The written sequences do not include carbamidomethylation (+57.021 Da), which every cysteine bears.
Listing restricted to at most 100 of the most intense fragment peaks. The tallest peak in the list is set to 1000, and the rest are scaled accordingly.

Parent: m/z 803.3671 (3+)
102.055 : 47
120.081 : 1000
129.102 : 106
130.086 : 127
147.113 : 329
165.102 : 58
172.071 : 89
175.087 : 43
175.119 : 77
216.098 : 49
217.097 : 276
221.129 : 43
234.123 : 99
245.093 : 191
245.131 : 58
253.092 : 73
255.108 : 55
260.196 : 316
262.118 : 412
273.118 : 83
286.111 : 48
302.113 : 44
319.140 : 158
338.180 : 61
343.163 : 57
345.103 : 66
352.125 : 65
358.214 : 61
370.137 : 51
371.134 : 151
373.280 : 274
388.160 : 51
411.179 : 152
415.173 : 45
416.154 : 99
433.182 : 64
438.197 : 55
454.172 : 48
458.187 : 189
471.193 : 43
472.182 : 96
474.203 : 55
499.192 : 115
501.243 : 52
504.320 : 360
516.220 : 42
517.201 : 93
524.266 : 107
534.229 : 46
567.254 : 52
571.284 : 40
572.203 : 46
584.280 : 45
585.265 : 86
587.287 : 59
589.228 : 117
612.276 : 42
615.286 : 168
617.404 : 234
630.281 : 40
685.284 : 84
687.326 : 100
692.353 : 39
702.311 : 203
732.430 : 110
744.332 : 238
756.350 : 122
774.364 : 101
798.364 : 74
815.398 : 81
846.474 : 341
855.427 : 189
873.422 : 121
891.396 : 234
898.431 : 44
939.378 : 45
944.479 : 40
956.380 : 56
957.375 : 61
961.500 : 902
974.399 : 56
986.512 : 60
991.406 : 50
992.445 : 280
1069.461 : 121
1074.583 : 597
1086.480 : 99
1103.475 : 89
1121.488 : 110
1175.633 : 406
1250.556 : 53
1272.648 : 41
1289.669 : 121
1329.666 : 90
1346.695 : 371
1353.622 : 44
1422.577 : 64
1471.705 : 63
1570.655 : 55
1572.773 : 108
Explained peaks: 102.055 is Imm-E, 120.081 is Imm-F, 175.119 is y1, 338.180 is y2, 411.179 is b3, 501.243 is y3, 524.266 is b4, 615.286 is y4, 687.326 is b5, 744.332 is y5, 756.350 is b6-18, 774.364 is b6, 855.427 is b7-18, 873.422 is b7, 891.396 is y6, 986.512 is b8, 992.445 is y7, 1103.475 is y8-18, 1121.488 is y8, 1422.577 is y11
Proposed peptides:
  CLHIYSVLGDEETFENYYR 0.99
Modifications: only the fixed ones
Chemical formula: C108H154N26O35S
Calculated monoisotopic mass: 2407.0791 Da
Precursor error: +0.2 ppm
Share of listed intensity explained: 25%
Bond coverage: 14 of 18
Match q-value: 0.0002
Observed mass: 2407.079 Da
Order not shown by the fragments: C1-H3, G9-E11

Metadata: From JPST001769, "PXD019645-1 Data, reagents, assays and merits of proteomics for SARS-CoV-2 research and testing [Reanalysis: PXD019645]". Peptides were generated by digestion with trypsin. Instrument = Orbitrap Fusion Lumos.